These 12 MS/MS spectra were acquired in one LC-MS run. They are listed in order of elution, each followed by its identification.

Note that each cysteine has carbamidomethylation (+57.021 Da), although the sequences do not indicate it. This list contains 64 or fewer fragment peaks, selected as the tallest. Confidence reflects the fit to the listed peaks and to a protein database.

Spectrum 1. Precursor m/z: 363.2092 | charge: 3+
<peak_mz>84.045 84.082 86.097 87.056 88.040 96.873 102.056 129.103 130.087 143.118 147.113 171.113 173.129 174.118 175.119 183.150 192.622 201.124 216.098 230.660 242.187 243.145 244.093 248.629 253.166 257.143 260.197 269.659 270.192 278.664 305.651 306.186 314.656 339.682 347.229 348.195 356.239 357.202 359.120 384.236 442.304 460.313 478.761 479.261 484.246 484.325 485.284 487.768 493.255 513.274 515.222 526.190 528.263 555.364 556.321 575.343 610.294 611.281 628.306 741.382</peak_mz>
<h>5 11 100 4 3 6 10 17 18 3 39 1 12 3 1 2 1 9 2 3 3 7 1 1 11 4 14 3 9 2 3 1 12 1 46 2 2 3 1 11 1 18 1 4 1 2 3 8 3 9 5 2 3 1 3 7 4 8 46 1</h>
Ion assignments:
mz,ion
147.113,y1 +K
260.197,y2 +L
347.229,y3 +S
174.118,y3++
460.313,y4 +I
230.660,y4++
575.343,y5 +D
487.768,y8++ +RNE
270.192,b2 +LR
384.236,b3 +N
192.622,b3++
513.274,b4 +E
257.143,b4++
628.306,b5 +D
314.656,b5++
741.382,b6 +I
129.103,y1-H2O
130.087,y1-NH3
242.187,y2-H2O
442.304,y4-H2O
478.761,y8-H2O++
253.166,b2-NH3
248.629,b4-NH3++
610.294,b5-H2O
611.281,b5-NH3
305.651,b5-H2O++
356.239,a3
485.284,a4
357.202,prec-H2O+++
173.129,internal IS-CO
201.124,internal IS
216.098,internal NE-CO
244.093,internal NE
359.120,internal NED
515.222,internal RNED
84.045,E-H2O immonium
84.082,K-NH3 immonium
86.097,L/I immonium
87.056,N immonium
88.040,D immonium
102.056,E immonium
Best candidate: LRNEDISLK
Estimated confidence: confident, 99%
Molecular formula: C46H82N14O16
Theoretical neutral mass: 1086.6033 Da
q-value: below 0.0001

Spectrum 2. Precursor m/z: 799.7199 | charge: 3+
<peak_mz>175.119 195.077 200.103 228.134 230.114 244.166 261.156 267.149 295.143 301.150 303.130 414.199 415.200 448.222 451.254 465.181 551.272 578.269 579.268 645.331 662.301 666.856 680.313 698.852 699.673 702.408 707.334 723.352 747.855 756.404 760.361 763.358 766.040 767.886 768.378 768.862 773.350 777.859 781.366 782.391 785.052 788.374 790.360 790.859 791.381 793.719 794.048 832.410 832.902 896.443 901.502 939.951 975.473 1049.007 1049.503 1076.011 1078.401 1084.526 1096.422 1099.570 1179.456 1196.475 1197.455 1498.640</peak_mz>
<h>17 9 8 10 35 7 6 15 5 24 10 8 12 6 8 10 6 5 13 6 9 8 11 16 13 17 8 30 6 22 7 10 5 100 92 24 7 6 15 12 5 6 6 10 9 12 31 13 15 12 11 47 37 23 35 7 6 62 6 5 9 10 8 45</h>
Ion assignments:
mz,ion
175.119,y1 +R
645.331,y6
760.361,y7 +D
832.410,y14++
896.443,y15++ +Q
939.951,y16++ +S
975.473,y17++ +A
1049.007,y18++ +F
699.673,y18+++
1084.526,y19++ +A
723.352,y19+++
766.040,y20+++ +Q
230.114,b2 +TQ
301.150,b3 +A
448.222,b4 +F
1076.011,y19-NH3++
793.719,prec-H2O+++
794.048,prec-NH3+++
1049.503,y18++ isotope
Best candidate: TQAFASQKPYETERDTASPNR
Estimated confidence: fairly confident, 90%
Molecular formula: C101H157N31O37
Theoretical neutral mass: 2396.1357 Da
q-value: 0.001

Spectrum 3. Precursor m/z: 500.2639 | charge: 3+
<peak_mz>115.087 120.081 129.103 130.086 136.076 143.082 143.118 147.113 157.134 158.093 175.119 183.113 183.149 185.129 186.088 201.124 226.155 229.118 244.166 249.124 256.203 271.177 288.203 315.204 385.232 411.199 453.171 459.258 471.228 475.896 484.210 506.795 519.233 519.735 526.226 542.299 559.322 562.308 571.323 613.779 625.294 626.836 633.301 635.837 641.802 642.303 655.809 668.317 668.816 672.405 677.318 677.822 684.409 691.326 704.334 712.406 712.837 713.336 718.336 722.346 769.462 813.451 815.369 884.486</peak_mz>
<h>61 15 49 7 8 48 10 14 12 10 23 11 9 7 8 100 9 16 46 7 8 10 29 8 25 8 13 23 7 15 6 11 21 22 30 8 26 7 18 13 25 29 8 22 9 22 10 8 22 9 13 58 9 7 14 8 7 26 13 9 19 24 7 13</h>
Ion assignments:
mz,ion
147.113,y1 +K
244.166,y2 +P
315.204,y3 +A
571.323,y5 +QQ
684.409,y6 +I
813.451,y7 +E
884.486,y8 +A
506.795,y9++ +K
635.837,y11++ +EE
229.118,b2 +DL
129.103,y1-H2O
130.086,y1-NH3
226.155,y2-H2O
562.308,y10-H2O++
626.836,y11-H2O++
201.124,a2
Best candidate: DLEEKAEIQQAPK
Estimated confidence: confident, 99%
Molecular formula: C64H107N17O24
Theoretical neutral mass: 1497.7675 Da
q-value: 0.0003

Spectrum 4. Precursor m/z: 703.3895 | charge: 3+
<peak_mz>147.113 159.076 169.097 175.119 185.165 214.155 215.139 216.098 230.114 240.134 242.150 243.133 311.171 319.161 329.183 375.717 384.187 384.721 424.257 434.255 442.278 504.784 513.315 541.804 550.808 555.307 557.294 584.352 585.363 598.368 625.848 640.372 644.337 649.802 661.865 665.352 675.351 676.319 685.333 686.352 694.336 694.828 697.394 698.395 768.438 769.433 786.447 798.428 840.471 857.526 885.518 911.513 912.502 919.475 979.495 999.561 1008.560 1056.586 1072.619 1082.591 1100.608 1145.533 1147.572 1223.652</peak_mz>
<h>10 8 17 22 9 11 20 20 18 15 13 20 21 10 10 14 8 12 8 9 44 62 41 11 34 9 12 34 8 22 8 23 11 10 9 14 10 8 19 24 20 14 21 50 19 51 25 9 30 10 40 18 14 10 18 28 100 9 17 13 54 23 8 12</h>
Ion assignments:
mz,ion
175.119,y1 +R
442.278,y4 +PVA
513.315,y5 +A
584.352,y6 +A
698.395,y7 +N
769.433,y8 +A
840.471,y9 +A
911.513,y10 +A
1008.560,y11 +P
504.784,y11++
555.307,y12++ +T
1223.652,y13 +N
661.865,y14++ +V
598.368,b6
786.447,b8 +TS
885.518,b9 +V
999.561,b10 +N
1100.608,b11 +T
550.808,b11++
798.428,b17++
768.438,b8-H2O
384.721,b8-H2O++
434.255,b9-H2O++
1082.591,b11-H2O
541.804,b11-H2O++
625.848,b13-H2O++
857.526,a9
1072.619,a11
697.394,prec-H2O+++
159.076,internal GT
169.097,internal PA
216.098,internal NT
230.114,internal GTA
240.134,internal PAA
311.171,internal PAAA
329.183,internal GTAV
384.187,internal NTPA
Best candidate: LRGTAVTSVNTPAAANAAPVAR
Estimated confidence: confident, 99%
Molecular formula: C89H154N30O29
Theoretical neutral mass: 2107.1498 Da
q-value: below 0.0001

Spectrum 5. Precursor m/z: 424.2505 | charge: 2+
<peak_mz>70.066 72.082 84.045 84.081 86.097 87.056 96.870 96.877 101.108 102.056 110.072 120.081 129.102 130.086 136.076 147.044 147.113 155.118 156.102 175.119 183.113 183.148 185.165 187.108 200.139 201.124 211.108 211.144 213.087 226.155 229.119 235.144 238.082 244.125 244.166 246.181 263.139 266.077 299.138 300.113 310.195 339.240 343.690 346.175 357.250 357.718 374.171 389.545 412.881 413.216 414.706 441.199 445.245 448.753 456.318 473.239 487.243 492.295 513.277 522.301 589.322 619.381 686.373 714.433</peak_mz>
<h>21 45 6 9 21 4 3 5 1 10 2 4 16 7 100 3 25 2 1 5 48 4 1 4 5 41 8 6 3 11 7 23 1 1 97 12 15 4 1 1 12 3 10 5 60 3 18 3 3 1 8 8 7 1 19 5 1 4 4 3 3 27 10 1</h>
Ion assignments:
mz,ion
147.113,y1 +K
244.166,y2 +P
357.250,y3 +L
456.318,y4 +V
619.381,y5 +Y
310.195,y5++
229.119,b2 +EV
129.102,y1-H2O
130.086,y1-NH3
226.155,y2-H2O
339.240,y3-H2O
211.108,b2-H2O
374.171,b3-H2O
473.239,b4-H2O
102.056,a1
201.124,a2
183.148,internal LP-CO
211.144,internal LP
235.144,internal VY-CO
263.139,internal VY
70.066,P immonium
72.082,V immonium
84.045,E-H2O immonium
84.081,K-NH3 immonium
86.097,L/I immonium
101.108,K immonium
136.076,Y immonium
Best candidate: EVYVLPK
Estimated confidence: confident, 99%
Molecular formula: C41H66N8O11
Theoretical neutral mass: 846.4851 Da
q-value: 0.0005

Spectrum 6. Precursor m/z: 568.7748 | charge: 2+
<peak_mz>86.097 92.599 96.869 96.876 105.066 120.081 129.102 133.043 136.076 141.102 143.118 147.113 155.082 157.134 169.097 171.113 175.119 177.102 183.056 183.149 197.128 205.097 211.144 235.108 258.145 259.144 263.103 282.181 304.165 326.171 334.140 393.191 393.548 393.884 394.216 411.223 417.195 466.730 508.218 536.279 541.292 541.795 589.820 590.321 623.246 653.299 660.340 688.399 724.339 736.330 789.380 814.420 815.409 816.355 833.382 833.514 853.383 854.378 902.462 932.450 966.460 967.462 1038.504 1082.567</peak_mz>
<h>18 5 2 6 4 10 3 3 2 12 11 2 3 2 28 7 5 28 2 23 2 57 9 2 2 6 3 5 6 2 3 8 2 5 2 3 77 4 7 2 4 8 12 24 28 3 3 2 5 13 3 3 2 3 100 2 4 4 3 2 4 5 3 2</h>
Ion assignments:
mz,ion
175.119,y1 +R
393.191,y3 +SM
508.218,y4 +D
623.246,y5 +D
736.330,y6 +I
833.382,y7 +P
417.195,y7++
932.450,y8 +V
466.730,y8++
205.097,b2 +GF
304.165,b3 +V
816.355,y7-NH3
177.102,a2
183.149,internal PI-CO
197.128,internal VP
211.144,internal PI
326.171,internal PID
86.097,L/I immonium
120.081,F immonium
Best candidate: GFVPIDDSMR
Estimated confidence: confident, 99%
Molecular formula: C49H77N13O16S
Theoretical neutral mass: 1135.5332 Da
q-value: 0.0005

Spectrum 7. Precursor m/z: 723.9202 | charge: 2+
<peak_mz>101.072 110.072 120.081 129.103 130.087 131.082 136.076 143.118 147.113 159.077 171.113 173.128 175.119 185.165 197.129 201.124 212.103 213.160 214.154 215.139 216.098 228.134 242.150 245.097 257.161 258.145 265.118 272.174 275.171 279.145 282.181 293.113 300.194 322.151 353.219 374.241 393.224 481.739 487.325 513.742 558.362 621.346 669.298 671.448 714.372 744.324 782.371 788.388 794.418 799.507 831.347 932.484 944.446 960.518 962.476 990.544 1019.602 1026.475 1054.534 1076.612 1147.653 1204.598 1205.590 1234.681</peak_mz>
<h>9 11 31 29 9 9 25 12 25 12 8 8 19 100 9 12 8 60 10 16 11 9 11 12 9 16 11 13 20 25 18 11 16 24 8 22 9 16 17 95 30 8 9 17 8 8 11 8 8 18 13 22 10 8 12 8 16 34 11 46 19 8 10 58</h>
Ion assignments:
mz,ion
147.113,y1 +K
275.171,y2 +Q
374.241,y3 +V
487.325,y4 +L
558.362,y5 +A
671.448,y6 +I
799.507,y7 +Q
1076.612,y10 +GGY
1147.653,y11 +A
1234.681,y12 +S
213.160,b2 +VL
300.194,b3 +S
960.518,b10
129.103,y1-H2O
130.087,y1-NH3
257.161,y2-H2O
258.145,y2-NH3
282.181,b3-H2O
353.219,b4-H2O
185.165,a2
131.082,internal SA-CO
159.077,internal SA
173.128,internal LS-CO
201.124,internal LS
214.154,internal QI-CO
216.098,internal SAG
228.134,internal VQ
242.150,internal QI
101.072,Q immonium
136.076,Y immonium
Best candidate: VLSAGGYQIALVQK
Estimated confidence: confident, 99%
Molecular formula: C66H111N17O19
Theoretical neutral mass: 1445.8242 Da
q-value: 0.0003

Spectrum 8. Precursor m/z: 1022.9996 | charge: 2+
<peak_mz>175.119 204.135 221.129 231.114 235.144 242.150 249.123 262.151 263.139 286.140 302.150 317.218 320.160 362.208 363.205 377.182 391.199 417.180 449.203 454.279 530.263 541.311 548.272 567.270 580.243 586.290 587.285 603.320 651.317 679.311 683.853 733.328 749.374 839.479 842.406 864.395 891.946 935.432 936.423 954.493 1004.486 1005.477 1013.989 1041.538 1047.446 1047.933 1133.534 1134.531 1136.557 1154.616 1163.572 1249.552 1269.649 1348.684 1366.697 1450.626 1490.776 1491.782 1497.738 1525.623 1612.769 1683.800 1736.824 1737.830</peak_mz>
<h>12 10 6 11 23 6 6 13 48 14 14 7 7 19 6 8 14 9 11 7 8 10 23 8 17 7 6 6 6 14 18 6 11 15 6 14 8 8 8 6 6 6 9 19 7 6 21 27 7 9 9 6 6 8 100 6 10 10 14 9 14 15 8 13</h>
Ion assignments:
mz,ion
204.135,y2 +GK
317.218,y3 +I
454.279,y4 +H
541.311,y5 +S
839.479,y8 +GQL
954.493,y9 +D
1041.538,y10 +S
1154.616,y11 +L
1269.649,y12 +D
1366.697,y13 +P
683.853,y13++
1497.738,y14 +M
749.374,y14++
1612.769,y15 +D
1683.800,y16 +A
842.406,y16++
891.946,y17++ +V
263.139,b2 +VY
362.208,b3 +V
548.272,b5 +AD
679.311,b6 +M
1004.486,b9 +PDL
1348.684,y13-H2O
530.263,b5-H2O
235.144,a2
651.317,a6
242.150,internal QL
286.140,internal VAD
417.180,internal VADM
449.203,internal YVAD
Best candidate: VYVADMPDLSDGQLSHIGK
Estimated confidence: fairly confident, 90%
Molecular formula: C89H141N23O30S
Theoretical neutral mass: 2043.9935 Da
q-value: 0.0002

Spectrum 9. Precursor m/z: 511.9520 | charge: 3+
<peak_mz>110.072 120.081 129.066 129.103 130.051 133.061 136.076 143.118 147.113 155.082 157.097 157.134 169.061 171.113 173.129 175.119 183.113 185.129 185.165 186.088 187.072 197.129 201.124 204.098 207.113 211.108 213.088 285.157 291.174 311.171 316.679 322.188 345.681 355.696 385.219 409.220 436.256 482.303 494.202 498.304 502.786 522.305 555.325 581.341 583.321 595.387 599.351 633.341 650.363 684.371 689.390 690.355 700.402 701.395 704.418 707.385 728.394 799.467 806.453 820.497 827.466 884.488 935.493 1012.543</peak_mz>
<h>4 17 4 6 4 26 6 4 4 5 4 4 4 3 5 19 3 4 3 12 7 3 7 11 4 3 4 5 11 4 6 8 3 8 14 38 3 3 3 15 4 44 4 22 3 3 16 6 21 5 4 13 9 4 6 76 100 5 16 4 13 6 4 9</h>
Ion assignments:
mz,ion
175.119,y1 +R
322.188,y2 +F
409.220,y3 +S
522.305,y4 +L
650.363,y5 +Q
707.385,y6 +G
806.453,y7 +V
935.493,y8 +E
385.219,b3 +RLD
498.304,b4 +L
599.351,b5 +T
728.394,b6 +E
827.466,b7 +V
884.488,b8 +G
1012.543,b9 +Q
633.341,y5-NH3
316.679,y5-H2O++
690.355,y6-NH3
345.681,y6-NH3++
581.341,b5-H2O
291.174,b5-H2O++
355.696,b6-H2O++
700.402,a6
799.467,a7
129.103,internal VG-CO
157.097,internal VG
173.129,internal LS-CO
183.113,internal LS-H2O
186.088,internal GQ
201.124,internal LS
285.157,internal VGQ
120.081,F immonium
Best candidate: RLDLTEVGQLSFR
Estimated confidence: confident, 99%
Molecular formula: C67H112N20O21
Theoretical neutral mass: 1532.8311 Da
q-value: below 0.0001

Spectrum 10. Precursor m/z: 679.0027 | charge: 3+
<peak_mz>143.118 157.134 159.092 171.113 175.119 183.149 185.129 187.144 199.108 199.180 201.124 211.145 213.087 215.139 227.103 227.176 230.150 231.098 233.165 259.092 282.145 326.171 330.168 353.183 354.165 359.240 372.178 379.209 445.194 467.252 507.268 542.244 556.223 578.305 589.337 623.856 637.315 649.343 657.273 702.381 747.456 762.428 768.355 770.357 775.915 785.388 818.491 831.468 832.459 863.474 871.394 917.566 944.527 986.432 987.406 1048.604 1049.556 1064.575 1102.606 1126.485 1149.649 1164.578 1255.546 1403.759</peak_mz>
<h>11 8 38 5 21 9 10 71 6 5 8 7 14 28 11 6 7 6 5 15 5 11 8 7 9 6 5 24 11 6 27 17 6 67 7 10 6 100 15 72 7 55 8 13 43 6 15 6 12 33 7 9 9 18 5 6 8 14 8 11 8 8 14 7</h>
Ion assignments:
mz,ion
175.119,y1 +R
379.209,y3 +GF
507.268,y4 +Q
578.305,y5 +A
649.343,y6 +A
762.428,y7 +L
863.474,y8 +T
1049.556,y9 +W
1164.578,y10 +D
215.139,b2 +TL
330.168,b3 +D
445.194,b4 +D
542.244,b5 +P
657.273,b6 +D
770.357,b7 +L
986.432,b9 +TD
1255.546,b11-H2O
187.144,a2
157.134,internal LA-CO
185.129,internal LA
213.087,internal DP
326.171,internal PDL
159.092,W immonium
Best candidate: TLDDPDLTDWTLAAQGFR
Estimated confidence: fairly confident, 90%
Molecular formula: C90H135N23O31
Theoretical neutral mass: 2033.9694 Da
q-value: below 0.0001

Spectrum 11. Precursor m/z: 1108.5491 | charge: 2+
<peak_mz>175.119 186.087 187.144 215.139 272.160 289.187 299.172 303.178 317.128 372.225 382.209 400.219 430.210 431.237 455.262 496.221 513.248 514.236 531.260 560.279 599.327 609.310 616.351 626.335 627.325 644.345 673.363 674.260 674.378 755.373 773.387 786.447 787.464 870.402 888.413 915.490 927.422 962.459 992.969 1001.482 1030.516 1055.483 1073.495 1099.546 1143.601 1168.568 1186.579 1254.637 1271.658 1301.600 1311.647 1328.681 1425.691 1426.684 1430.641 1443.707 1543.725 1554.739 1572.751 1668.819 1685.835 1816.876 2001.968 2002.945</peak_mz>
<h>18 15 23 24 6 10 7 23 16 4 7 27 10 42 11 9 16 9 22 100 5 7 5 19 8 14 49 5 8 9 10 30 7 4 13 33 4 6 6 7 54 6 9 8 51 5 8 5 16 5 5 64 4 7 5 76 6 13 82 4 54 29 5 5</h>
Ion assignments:
mz,ion
175.119,y1 +R
303.178,y2 +Q
431.237,y3 +Q
560.279,y4 +E
673.363,y5 +I
786.447,y6 +L
915.490,y7 +E
1030.516,y8 +D
1143.601,y9 +L
1271.658,y10 +Q
1328.681,y11 +G
1443.707,y12 +D
1572.751,y13 +E
1685.835,y14 +L
1816.876,y15 +M
2001.968,y17 +GQ
1001.482,y17++
215.139,b2 +TL
272.160,b3 +G
400.219,b4 +Q
531.260,b5 +M
644.345,b6 +L
773.387,b7 +E
888.413,b8 +D
1073.495,b10 +GQ
1186.579,b11 +L
1301.600,b12 +D
1430.641,b13 +E
1543.725,b14 +L
1254.637,y10-NH3
1311.647,y11-NH3
1425.691,y12-H2O
1426.684,y12-NH3
1554.739,y13-H2O
1668.819,y14-NH3
992.969,y17-NH3++
382.209,b4-H2O
513.248,b5-H2O
514.236,b5-NH3
626.335,b6-H2O
755.373,b7-H2O
870.402,b8-H2O
927.422,b9-H2O
1055.483,b10-H2O
1168.568,b11-H2O
187.144,a2
372.225,a4
616.351,a6
1099.546,prec-H2O++
186.087,internal GQ
299.172,internal LGQ
317.128,internal GQM
430.210,internal LGQM
Best candidate: TLGQMLEDGQLDELIEQQR
Estimated confidence: confident, 99%
Molecular formula: C92H154N26O35S
Theoretical neutral mass: 2215.0791 Da
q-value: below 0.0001

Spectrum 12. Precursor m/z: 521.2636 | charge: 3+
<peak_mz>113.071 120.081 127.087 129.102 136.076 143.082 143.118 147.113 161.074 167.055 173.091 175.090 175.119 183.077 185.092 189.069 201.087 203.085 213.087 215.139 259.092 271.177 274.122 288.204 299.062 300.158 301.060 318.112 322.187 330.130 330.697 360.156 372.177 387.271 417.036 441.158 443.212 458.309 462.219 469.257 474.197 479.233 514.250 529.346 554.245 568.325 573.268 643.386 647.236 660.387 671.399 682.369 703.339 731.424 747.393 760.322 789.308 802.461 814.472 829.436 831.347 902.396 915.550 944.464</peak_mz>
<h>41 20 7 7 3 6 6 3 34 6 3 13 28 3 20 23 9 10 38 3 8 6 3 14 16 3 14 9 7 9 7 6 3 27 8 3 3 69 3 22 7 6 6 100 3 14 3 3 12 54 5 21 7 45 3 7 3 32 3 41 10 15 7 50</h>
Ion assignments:
mz,ion
175.119,y1 +R
288.204,y2 +L
387.271,y3 +V
458.309,y4 +A
529.346,y5 +A
660.387,y6 +M
330.697,y6++
731.424,y7 +A
802.461,y8 +A
915.550,y9 +L
189.069,b2 +GM
318.112,b3 +E
647.236,b6 +AEE
760.322,b7 +L
902.396,b9 +AA
271.177,y2-NH3
322.187,y6-NH3++
161.074,a2
143.082,internal AA
173.091,internal EA-CO
175.090,internal AM-CO
183.077,internal EA-H2O
201.087,internal EA
203.085,internal AM
259.092,internal EE
274.122,internal AAM
330.130,internal EAE
372.177,internal EEL
443.212,internal AEEL
Best candidate: GMEAEELAAMAAVLR
Estimated confidence: confident, 99%
Molecular formula: C65H112N18O22S2
Theoretical neutral mass: 1560.7640 Da
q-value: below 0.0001

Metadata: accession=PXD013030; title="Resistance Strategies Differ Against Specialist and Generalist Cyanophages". Sample details: organism: Synechococcus; treatment: cyanophage infection. The proteins were cleaved with trypsin. The instrument in this experiment was Q Exactive; ions were fragmented by HCD.